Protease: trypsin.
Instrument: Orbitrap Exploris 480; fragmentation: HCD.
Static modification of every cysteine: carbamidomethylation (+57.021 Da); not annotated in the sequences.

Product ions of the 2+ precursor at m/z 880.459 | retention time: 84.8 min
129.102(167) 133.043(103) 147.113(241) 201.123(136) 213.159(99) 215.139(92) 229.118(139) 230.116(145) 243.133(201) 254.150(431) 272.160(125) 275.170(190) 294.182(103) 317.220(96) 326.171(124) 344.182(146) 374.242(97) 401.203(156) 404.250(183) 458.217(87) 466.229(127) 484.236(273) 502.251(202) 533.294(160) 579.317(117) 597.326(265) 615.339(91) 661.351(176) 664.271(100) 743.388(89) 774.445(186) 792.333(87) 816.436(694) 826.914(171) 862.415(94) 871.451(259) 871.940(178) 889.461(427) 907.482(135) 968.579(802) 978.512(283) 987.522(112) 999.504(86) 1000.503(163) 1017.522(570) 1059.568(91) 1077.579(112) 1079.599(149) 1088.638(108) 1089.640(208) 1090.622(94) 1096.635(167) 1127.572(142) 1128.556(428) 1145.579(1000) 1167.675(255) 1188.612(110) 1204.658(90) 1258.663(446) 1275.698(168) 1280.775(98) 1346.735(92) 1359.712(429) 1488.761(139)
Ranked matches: {"GTLETIQQDLQESGIK": "99%"}
Calculated monoisotopic mass: 1758.9000 Da
Explained intensity: 59%
Neutral mass: 1758.903 Da
Residues the ladder does not order: G1-L3, D9-L10, G14-I15
Assignments:
129.102(167) [y1-H2O] 133.043(103) [n/a] 147.113(241) [y1] 201.123(136) [int. DL-CO] 213.159(99) [n/a] 215.139(92) [int. TL] 229.118(139) [int. DL] 230.116(145) [n/a] 243.133(201) [int. LE] 254.150(431) [b3-H2O] 272.160(125) [b3] 275.170(190) [n/a] 294.182(103) [n/a] 317.220(96) [y3] 326.171(124) [int. TLE-H2O] 344.182(146) [int. TLE] 374.242(97) [n/a] 401.203(156) [b4] 404.250(183) [y4] 458.217(87) [n/a] 466.229(127) [n/a] 484.236(273) [b5-H2O] 502.251(202) [b5] 533.294(160) [y5] 579.317(117) [n/a] 597.326(265) [b6-H2O] 615.339(91) [b6] 661.351(176) [y6] 664.271(100) [n/a] 743.388(89) [b7] 774.445(186) [n/a] 792.333(87) [n/a] 816.436(694) [n/a] 826.914(171) [n/a] 862.415(94) [n/a] 871.451(259) [b8] 871.940(178) [precursor-NH3(2+)] 889.461(427) [y8] 907.482(135) [n/a] 968.579(802) [n/a] 978.512(283) [n/a] 987.522(112) [n/a] 999.504(86) [y9-H2O] 1000.503(163) [y9-NH3] 1017.522(570) [y9] 1059.568(91) [n/a] 1077.579(112) [n/a] 1079.599(149) [n/a] 1088.638(108) [n/a] 1089.640(208) [n/a] 1090.622(94) [n/a] 1096.635(167) [n/a] 1127.572(142) [y10-H2O] 1128.556(428) [y10-NH3] 1145.579(1000) [y10] 1167.675(255) [n/a] 1188.612(110) [n/a] 1204.658(90) [n/a] 1258.663(446) [y11] 1275.698(168) [n/a] 1280.775(98) [n/a] 1346.735(92) [n/a] 1359.712(429) [y12] 1488.761(139) [y13]